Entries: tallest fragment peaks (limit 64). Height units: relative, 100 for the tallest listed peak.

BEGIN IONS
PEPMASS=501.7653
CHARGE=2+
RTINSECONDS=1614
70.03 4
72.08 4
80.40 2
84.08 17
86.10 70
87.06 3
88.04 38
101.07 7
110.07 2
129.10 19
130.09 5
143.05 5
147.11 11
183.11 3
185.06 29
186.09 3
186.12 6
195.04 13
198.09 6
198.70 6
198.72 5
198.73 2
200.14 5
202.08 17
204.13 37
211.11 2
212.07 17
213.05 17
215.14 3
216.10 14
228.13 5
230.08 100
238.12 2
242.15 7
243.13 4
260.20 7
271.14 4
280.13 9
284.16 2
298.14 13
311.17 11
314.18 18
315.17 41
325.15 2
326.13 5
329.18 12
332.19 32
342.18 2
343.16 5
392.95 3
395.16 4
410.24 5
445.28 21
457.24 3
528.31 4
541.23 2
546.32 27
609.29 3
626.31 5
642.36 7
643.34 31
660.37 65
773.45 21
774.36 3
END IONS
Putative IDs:
1. DNINTLQGK	99%
Mods: none; Calculated monoisotopic mass: 1001.5142 Da; Share of listed intensity explained: 83%; Cleavages seen: 7 of 8; Protein: Pyridine nucleotide-disulfide oxidoreductase (FUT82_17000, A0A0B7GSM5); Protein positions: 491-499; Order taken from the database: D1-N2
Peak assignments:
m/z 147.11: y1
m/z 204.13: y2
m/z 332.19: y3
m/z 445.28: y4
m/z 546.32: y5
m/z 660.37: y6
m/z 773.45: y7
m/z 230.08: b2
m/z 343.16: b3
m/z 129.10: y1-H2O
m/z 130.09: y1-NH3
m/z 186.12: y2-H2O
m/z 314.18: y3-H2O
m/z 528.31: y5-H2O
m/z 642.36: y6-H2O
m/z 643.34: y6-NH3
m/z 212.07: b2-H2O
m/z 213.05: b2-NH3
m/z 325.15: b3-H2O
m/z 326.13: b3-NH3
m/z 541.23: b5-NH3
m/z 88.04: a1
m/z 202.08: a2
m/z 315.17: a3
m/z 186.09: QG internal
m/z 198.09: NT-H2O internal
m/z 200.14: NI-CO internal
m/z 215.14: TL internal
m/z 216.10: NT internal
m/z 228.13: NI internal
m/z 242.15: LQ internal
m/z 311.17: INT-H2O internal
m/z 329.18: INT internal
m/z 342.18: NIN internal
m/z 457.24: NTLQ internal
m/z 84.08: K-NH3 immonium
m/z 86.10: L/I immonium
m/z 87.06: N immonium
m/z 101.07: Q immonium

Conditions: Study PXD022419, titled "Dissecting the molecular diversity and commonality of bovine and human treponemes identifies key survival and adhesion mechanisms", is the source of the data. For digestion, trypsin was used. The experiment used Q Exactive as its mass spectrometer.